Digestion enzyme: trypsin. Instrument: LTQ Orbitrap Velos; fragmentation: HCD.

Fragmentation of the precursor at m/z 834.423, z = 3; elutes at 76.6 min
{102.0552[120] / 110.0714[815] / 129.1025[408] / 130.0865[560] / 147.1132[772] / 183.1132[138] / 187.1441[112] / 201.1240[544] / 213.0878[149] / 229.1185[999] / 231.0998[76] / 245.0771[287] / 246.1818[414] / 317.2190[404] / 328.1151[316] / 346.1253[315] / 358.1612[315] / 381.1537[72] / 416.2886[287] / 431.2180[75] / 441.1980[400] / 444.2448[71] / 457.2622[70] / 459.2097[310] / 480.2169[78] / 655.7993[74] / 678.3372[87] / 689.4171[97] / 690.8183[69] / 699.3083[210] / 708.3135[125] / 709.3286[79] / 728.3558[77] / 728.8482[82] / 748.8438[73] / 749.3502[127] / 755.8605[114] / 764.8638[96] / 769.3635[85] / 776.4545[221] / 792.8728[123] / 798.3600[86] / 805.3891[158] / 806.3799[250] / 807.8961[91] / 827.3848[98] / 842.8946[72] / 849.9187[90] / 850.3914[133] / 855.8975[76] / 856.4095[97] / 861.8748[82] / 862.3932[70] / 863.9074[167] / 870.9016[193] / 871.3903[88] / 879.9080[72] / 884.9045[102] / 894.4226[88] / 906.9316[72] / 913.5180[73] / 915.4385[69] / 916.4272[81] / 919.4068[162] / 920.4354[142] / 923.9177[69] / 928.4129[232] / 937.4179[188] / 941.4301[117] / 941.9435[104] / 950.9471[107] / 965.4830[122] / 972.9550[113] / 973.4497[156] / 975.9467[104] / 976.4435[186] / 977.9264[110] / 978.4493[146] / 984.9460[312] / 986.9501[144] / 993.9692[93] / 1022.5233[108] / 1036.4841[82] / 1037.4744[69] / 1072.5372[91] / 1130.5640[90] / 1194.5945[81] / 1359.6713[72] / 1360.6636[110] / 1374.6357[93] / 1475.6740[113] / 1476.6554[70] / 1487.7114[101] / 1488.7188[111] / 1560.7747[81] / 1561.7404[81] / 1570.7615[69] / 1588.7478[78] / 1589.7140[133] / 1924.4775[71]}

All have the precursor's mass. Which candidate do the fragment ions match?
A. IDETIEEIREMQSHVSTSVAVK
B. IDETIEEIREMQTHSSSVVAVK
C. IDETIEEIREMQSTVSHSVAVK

(B)

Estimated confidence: confident
Peak labels:
102.0552  imm(E)
110.0714  imm(H)
129.1025  y1-H2O
130.0865  y1-NH3
147.1132  y1
201.1240  a2
213.0878  ET-H2O internal
229.1185  b2
231.0998  ET internal
245.0771  DE internal
246.1818  y2
317.2190  y3
328.1151  DET-H2O internal
346.1253  DET internal
358.1612  b3
416.2886  y4
431.2180  a4
441.1980  b4-H2O
457.2622  y9++
459.2097  b4
689.4171  y7
776.4545  y8
906.9316  b15++
913.5180  y9
941.4301  b16-H2O++
965.4830  y17++
984.9460  b17-H2O++
993.9692  b17++
1194.5945  y21++
1487.7114  b12
1488.7188  b12 M+1
1570.7615  b13-H2O
1588.7478  b13